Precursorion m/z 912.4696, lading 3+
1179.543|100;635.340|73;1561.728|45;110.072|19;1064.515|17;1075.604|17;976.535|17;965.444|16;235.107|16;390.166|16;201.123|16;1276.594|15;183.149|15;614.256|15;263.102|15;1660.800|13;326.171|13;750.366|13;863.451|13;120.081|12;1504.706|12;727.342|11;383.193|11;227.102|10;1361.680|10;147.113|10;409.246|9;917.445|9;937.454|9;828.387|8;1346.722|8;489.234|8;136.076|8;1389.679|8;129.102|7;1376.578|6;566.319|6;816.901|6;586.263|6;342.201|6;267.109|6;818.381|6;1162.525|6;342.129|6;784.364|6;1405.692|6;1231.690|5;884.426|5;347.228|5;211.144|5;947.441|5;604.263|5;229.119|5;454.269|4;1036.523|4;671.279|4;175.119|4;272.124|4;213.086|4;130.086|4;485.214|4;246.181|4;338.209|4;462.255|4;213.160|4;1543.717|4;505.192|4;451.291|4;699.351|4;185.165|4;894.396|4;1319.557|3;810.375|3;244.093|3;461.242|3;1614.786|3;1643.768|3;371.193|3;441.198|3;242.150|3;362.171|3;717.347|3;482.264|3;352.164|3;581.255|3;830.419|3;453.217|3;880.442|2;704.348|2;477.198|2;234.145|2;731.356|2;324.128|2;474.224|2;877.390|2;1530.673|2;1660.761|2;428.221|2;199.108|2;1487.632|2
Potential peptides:
1) DFVDHITHVDPIDGVVLIDPEYVK (prob. 0.99)
Modifications: none
Molecular formula: C126H191N29O39
Monoisotopic mass: 2734.3854 Da
Precursor mass error: +0.6 ppm
Share of listed intensity explained: 82%
Bonds covered: 21 of 23
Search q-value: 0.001
Order taken from the database: D1-F2, P20-E21
Peaks accounted for:
  1179.543 b10
  635.340 y5
  1561.728 b14
  110.072 Imm-H
  1064.515 b9
  1075.604 y9
  976.535 y8
  965.444 b8
  235.107 a2
  390.166 internal PEY
  201.123 internal ID-CO
  1276.594 b11
  183.149 internal PI-CO
  614.256 b5
  263.102 b2
  1660.800 b15
  326.171 internal DPI
  750.366 y6
  863.451 y7
  120.081 Imm-F
  1504.706 b13
  727.342 b6
  383.193 internal PIDG
  227.102 internal PE
  1361.680 a12
  147.113 y1
  409.246 y3
  937.454 a8
  828.387 b7
  1346.722 y12
  489.234 internal PEYV
  136.076 Imm-Y
  1389.679 b12
  129.102 y1-H2O
  586.263 a5
  342.201 internal LID
  342.129 internal DPE
  1231.690 y11
  211.144 internal PI
  947.441 b8-H2O
  229.119 internal ID
  1036.523 a9
  272.124 internal DGV
  213.086 internal DP
  130.086 y1-NH3
  246.181 y2
  213.160 internal VL
  1543.717 b14-H2O
  505.192 internal DPEY
  699.351 a6
  185.165 internal VL-CO
  810.375 b7-H2O
  371.193 internal DGVV
  441.198 internal DPID
  362.171 b3
  482.264 internal PIDGV
  352.164 internal VDH
  880.442 b16++
  477.198 b4
  474.224 b8-H2O++
  199.108 internal PE-CO

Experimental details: Species in the dataset: Spodoptera frugiperda and Trichoplusia ni. enzyme=trypsin. Note that fragments of known charge are reported as if singly charged.